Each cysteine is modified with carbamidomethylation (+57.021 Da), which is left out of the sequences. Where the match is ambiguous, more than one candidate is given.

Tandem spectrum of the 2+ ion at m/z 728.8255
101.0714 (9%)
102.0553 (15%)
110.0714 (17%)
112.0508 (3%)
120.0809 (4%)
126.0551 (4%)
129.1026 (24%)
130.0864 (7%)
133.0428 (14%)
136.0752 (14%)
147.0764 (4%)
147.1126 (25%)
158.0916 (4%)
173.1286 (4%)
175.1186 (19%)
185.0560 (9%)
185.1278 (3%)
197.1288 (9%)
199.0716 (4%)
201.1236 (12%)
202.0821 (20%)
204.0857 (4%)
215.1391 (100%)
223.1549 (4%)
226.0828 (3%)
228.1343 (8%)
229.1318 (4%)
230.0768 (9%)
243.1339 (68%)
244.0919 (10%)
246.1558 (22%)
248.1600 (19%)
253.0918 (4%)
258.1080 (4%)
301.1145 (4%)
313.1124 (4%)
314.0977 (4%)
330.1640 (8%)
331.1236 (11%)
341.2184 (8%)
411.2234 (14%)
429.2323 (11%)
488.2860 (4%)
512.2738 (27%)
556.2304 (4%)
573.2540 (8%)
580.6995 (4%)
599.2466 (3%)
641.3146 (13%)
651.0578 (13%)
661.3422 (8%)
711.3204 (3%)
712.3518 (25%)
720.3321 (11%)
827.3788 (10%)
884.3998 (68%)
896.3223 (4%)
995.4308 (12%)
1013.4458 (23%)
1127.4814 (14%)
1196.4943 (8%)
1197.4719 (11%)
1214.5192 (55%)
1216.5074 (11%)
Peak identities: a2 215.1391; y8 884.3998; b2 243.1339; y11 1214.5192; y4 512.2738; y6 712.3518; y1 147.1126; y1-H2O 129.1026; y9 1013.4458; int. SN 202.0821; y2 248.1600; Imm-E 102.0553; y10 1127.4814; Imm-Y 136.0752; y3 411.2234; y5 641.3146; y9-H2O 995.4308; int. ESN 331.1236; int. NE 244.0919; y7 827.3788; b3 330.1640; b5 573.2540; y11-H2O 1196.4943; y1-NH3 130.0864; int. ESN-H2O 313.1124; int. NEG 301.1145; b5-NH3 556.2304; y11-NH3++ 599.2466; int. NE-H2O 226.0828
Candidate: LESNEGDAETYTK - 99%
Mass error: -0.1 ppm
Share of listed intensity explained: 70%
Bond coverage: 11 of 12
Source protein: Uncharacterized protein (GL50803_0094534, A8BWX4)
Protein positions: 319-331
Organism: Giardia intestinalis
Neutral mass: 1455.636 Da

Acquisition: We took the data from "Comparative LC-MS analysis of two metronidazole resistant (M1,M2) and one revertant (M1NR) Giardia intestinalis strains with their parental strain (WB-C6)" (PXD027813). organism=Giardia lamblia ATCC 50803. Sample conditions: material: trophozoite cells; medium: TYI-S-33; strain: WB-C6; genotype: parental, metronidazole sensitive. For digestion, trypsin was used. Acquired on Q Exactive Plus with HCD.